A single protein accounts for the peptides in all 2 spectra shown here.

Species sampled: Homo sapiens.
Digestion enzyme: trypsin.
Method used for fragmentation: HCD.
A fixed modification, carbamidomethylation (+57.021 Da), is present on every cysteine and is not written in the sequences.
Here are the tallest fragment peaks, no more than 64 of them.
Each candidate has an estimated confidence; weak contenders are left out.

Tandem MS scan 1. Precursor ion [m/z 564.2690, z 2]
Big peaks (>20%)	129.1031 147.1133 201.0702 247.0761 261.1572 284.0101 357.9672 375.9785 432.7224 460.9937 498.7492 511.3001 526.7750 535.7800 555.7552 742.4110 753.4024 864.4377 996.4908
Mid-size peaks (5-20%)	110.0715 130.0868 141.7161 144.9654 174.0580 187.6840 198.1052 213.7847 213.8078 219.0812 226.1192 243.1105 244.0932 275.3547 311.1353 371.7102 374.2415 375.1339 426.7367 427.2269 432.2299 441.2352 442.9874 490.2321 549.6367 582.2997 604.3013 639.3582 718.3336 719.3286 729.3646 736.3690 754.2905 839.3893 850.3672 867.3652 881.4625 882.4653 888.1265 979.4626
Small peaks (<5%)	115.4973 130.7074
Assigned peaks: 147.1133 is y1; 261.1572 is y2; 374.2415 is y3; 511.3001 is y4; 639.3582 is y5; 753.4024 is y6; 881.4625 is y7; 441.2352 is y7++; 996.4908 is y8; 498.7492 is y8++; 247.0761 is b2; 375.1339 is b3; 754.2905 is b6; 129.1031 is y1-H2O; 130.0868 is y1-NH3; 736.3690 is y6-NH3; 864.4377 is y7-NH3; 432.7224 is y7-NH3++; 979.4626 is y8-NH3; 490.2321 is y8-NH3++; 219.0812 is a2; 555.7552 is precursor-NH3++; 243.1105 is internal QN; 244.0932 is internal DQ; 110.0715 is immonium H; 882.4653 is y7 13C
Best candidate: MDQNQHLNK
Probability: 99%

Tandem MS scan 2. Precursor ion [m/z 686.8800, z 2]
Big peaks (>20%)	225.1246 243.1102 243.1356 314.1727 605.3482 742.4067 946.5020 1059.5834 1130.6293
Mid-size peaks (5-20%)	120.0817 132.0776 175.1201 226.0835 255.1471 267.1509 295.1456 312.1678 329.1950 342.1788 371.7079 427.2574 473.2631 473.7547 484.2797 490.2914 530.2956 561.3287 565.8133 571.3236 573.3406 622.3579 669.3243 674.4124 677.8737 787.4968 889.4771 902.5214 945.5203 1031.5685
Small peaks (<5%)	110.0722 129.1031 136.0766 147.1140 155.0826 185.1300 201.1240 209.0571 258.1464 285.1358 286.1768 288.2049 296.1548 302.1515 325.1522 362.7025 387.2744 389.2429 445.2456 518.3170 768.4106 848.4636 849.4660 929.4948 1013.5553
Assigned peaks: 175.1201 is y1; 288.2049 is y2; 387.2744 is y3; 518.3170 is y4; 605.3482 is y5; 742.4067 is y6; 371.7079 is y6++; 889.4771 is y7; 445.2456 is y7++; 946.5020 is y8; 473.7547 is y8++; 1059.5834 is y9; 530.2956 is y9++; 1130.6293 is y10; 565.8133 is y10++; 622.3579 is y11++; 243.1356 is b2; 314.1727 is b3; 427.2574 is b4; 484.2797 is b5; 768.4106 is b7; 362.7025 is y6-H2O++; 225.1246 is b2-H2O; 286.1768 is a3; 677.8737 is precursor-H2O++; 185.1300 is internal LA; 285.1358 is internal FH; 110.0722 is immonium H; 120.0817 is immonium F
Best candidate: [Acetyl]-SLALGFHSMVIR
Probability: 99%

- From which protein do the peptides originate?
  Solute carrier organic anion transporter family member 1B1 (SLCO1B1, Q9Y6L6).

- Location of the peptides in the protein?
  MDQNQHLNK (1-9), SLALGFHSMVIR (569-580).

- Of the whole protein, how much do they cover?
  Sequence coverage is 3% (21 of 691 residues).